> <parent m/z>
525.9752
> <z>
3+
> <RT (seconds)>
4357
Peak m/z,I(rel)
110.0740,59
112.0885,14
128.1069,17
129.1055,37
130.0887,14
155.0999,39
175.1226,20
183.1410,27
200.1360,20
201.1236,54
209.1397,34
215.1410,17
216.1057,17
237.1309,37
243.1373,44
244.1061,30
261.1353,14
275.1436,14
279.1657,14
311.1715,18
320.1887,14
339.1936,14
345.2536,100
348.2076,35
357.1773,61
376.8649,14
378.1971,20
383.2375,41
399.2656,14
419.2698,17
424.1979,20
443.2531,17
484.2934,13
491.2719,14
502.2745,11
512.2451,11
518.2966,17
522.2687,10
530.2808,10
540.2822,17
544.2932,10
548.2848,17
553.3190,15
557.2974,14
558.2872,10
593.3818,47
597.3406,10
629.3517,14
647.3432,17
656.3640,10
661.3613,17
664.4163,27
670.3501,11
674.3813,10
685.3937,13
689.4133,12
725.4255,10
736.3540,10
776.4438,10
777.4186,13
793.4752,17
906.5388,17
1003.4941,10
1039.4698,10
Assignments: 383.24 = y3, 593.38 = y5, 664.42 = y6, 906.54 = y8, 201.12 = b2, 443.25 = b4, 557.30 = b5, 130.09 = y1-NH3, 776.44 = y7-NH3, 357.18 = internal IEN, 110.07 = imm H
Proposed peptides:
1) TVIENIIEAPIHVK (prob. 0.99)
Modified residues: none
Calculated monoisotopic mass: 1574.9032 Da
Precursor mass error: +0.4 ppm
Explained intensity: 27%
Bonds covered: 7 of 13
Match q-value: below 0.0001
Protein's organism: Corynebacterium glutamicum
Residues the ladder does not order: T1-V2, I3-E4, I7-E8, P10-I11, H12-K14

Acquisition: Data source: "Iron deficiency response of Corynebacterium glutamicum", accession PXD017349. The biological material was derived from Corynebacterium glutamicum ATCC 13032. Recorded for this sample: strain: ATCC 13032; genotype: wild type; material: cells; medium: glucose minimal medium; time: late exponential phase; treatment: regular iron; dose: 36 µM iron. Enzyme used for proteolysis: trypsin. Recorded on TripleTOF 6600.